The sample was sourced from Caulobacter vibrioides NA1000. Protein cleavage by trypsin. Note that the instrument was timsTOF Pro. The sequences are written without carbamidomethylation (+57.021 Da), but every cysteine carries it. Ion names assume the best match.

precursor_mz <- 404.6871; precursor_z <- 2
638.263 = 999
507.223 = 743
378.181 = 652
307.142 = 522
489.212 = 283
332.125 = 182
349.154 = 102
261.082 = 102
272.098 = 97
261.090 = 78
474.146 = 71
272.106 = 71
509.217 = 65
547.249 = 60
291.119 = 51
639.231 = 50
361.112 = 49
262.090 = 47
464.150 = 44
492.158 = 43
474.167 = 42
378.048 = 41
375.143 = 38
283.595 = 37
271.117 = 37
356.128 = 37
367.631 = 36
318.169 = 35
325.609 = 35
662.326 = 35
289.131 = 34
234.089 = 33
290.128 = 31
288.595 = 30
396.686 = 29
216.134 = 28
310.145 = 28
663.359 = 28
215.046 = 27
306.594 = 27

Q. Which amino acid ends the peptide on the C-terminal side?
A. The residue is lysine (K).

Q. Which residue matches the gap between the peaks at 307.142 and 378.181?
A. The spacing comes out at 71.039. That corresponds to alanine (A), residue mass 71.037.

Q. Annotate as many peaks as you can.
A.
ion	m/z
y2	307.14
y3	378.18
y4	507.22
y5	638.26
y2-H2O	289.13
y4-H2O	489.21
int. ME	261.09
int. MEA	332.13
int. MEAC	492.16

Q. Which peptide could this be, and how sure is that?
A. GLMEACK - 0.98

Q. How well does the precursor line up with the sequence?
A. Computed m/z 404.6882, giving -2.8 ppm error.

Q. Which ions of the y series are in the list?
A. y2, y3, y4 and y5.

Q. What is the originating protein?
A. Malate dehydrogenase (mdh, B8GVT2), residues 307 to 313.

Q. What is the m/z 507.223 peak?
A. m/z 507.223 is identified as y4, representing the last 4 residues (EACK), charge 1+.